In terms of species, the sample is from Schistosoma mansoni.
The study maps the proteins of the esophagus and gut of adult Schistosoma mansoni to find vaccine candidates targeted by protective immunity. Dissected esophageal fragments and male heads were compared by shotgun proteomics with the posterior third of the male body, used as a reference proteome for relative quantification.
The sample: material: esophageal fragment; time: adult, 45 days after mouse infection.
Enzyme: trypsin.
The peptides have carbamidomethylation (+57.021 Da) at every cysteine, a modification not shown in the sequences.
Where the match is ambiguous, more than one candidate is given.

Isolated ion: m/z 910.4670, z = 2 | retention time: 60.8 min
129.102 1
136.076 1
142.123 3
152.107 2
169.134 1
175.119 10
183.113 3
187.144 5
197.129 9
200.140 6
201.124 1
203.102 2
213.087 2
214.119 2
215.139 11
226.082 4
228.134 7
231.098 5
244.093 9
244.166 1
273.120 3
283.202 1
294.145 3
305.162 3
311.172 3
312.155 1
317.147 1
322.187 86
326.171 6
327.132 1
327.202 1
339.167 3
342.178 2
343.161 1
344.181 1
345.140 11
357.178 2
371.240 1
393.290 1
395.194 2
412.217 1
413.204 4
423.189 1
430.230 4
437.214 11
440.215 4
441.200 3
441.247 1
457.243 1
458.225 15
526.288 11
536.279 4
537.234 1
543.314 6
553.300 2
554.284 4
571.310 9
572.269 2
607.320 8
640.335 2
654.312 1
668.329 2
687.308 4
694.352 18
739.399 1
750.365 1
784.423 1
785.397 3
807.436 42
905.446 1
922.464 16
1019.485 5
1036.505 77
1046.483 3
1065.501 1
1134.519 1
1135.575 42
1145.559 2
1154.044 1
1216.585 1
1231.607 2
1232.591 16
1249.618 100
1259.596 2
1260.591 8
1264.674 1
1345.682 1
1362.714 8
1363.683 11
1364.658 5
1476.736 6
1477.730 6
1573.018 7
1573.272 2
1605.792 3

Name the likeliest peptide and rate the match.
LTENINVNDLSAVDFR
Conf.: secure

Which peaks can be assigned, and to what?
175.119 -> y1 +R, 322.187 -> y2 +F, 437.214 -> y3 +D, 536.279 -> y4 +V, 607.320 -> y5 +A, 694.352 -> y6 +S, 807.436 -> y7 +L, 922.464 -> y8 +D, 1036.505 -> y9 +N, 1135.575 -> y10 +V, 1249.618 -> y11 +N, 1362.714 -> y12 +I, 1476.736 -> y13 +N, 1605.792 -> y14 +E, 215.139 -> b2 +LT, 344.181 -> b3 +E, 458.225 -> b4 +N, 571.310 -> b5 +I, 784.423 -> b7 +NV, 305.162 -> y2-NH3, 1019.485 -> y9-NH3, 1231.607 -> y11-H2O, 1232.591 -> y11-NH3, 1345.682 -> y12-NH3, 197.129 -> b2-H2O, 326.171 -> b3-H2O, 440.215 -> b4-H2O, 441.200 -> b4-NH3, 553.300 -> b5-H2O, 554.284 -> b5-NH3, 668.329 -> b6-NH3, 187.144 -> a2, 430.230 -> a4, 543.314 -> a5, 183.113 -> internal-LS-H2O, 200.140 -> internal-NI-CO, 201.124 -> internal-LS, 203.102 -> internal-TE-CO, 213.087 -> internal-TE-H2O, 214.119 -> internal-NV, 226.082 -> internal-EN-H2O, 228.134 -> internal-NI, 231.098 -> internal-TE, 244.093 -> internal-EN, 327.132 -> internal-TEN-H2O, 327.202 -> internal-INV, 339.167 -> internal-ENI-H2O, 342.178 -> internal-NIN, 343.161 -> internal-NDL, 345.140 -> internal-TEN, 357.178 -> internal-ENI, 441.247 -> internal-NINV, 1477.730 -> y13 iso1
Probably co-isolated: SGQAILDAYDYQAFTR/2 at m/z 909.94, with 273.120 -> b3, 457.243 -> b5, 785.397 -> y6, 1134.519 -> y9